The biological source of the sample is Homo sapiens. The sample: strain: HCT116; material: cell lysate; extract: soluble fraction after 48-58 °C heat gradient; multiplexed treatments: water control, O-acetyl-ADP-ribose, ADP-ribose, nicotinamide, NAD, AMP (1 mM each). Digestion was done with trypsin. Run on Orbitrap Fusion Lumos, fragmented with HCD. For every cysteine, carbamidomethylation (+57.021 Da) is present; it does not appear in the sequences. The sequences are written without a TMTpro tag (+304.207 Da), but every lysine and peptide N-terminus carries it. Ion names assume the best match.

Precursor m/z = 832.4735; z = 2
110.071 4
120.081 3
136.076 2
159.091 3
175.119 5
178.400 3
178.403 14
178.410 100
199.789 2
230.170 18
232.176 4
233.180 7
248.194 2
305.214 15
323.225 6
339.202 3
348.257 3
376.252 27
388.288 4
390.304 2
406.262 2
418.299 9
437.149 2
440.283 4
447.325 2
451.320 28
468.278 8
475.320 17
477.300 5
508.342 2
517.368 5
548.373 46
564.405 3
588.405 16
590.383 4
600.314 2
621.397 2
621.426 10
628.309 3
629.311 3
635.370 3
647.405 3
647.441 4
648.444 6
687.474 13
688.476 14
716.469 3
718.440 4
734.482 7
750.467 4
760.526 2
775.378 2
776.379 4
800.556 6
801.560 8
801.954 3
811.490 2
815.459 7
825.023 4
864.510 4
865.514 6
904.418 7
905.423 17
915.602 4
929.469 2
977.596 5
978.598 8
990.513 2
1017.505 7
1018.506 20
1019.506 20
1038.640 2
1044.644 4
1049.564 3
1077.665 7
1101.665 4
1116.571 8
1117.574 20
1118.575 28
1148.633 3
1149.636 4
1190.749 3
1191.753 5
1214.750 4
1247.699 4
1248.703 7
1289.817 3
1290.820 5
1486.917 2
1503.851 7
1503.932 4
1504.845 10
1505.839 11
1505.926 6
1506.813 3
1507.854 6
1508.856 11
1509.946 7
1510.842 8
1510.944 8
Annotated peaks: y1 at 451.320; y2 at 548.373; y3 at 647.441; y4 at 760.526; b1 at 468.278; b2 at 628.309; b3 at 775.378; b4 at 904.418; b5 at 1017.505; b6 at 1116.571; a1 at 440.283; a2 at 600.314; F immonium at 120.081; Y immonium at 136.076; cleaved tag at 305.214
Assignment: YCFEIVPK (prob. 99%)
Modified residues: only the fixed ones
Elemental formula: C66[13C]14H124N12[15N]4O19S
Calculated monoisotopic mass: 1662.9300 Da
Mass error: +1.4 ppm
Explained intensity: 17%
Bonds covered: 7 of 7
From protein: Receptor-type tyrosine-protein phosphatase eta (PTPRJ, Q12913)
Location: 515-522
Stretches of unproven order: none